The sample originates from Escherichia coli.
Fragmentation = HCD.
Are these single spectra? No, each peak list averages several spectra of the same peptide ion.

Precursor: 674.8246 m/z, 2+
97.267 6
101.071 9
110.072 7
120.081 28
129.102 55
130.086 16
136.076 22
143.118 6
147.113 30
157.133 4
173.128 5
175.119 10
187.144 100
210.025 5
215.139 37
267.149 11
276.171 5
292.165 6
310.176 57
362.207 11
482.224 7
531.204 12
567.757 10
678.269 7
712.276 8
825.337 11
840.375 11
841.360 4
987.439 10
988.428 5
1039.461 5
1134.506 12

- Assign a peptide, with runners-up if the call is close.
  TIFFKDDGN[Deamidated]YK - almost certain, 99%

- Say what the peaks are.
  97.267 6 unknown
101.071 9 unknown
110.072 7 unknown
120.081 28 imm(F)
129.102 55 y1-H2O
130.086 16 y1-NH3
136.076 22 imm(Y)
143.118 6 unknown
147.113 30 y1
157.133 4 unknown
173.128 5 unknown
175.119 10 unknown
187.144 100 a2
210.025 5 unknown
215.139 37 b2
267.149 11 unknown
276.171 5 int FK
292.165 6 y2-H2O
310.176 57 y2
362.207 11 b3
482.224 7 y4
531.204 12 unknown
567.757 10 y9++
678.269 7 unknown
712.276 8 y6
825.337 11 unknown
840.375 11 y7
841.360 4 unknown
987.439 10 y8
988.428 5 y8 iso1
1039.461 5 unknown
1134.506 12 y9

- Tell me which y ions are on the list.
  y1, y2, y4, y6, y7, y8 and y9.

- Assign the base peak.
  It is a2 at m/z 187.144: the first 2 residues (TI), charge 1+, minus CO.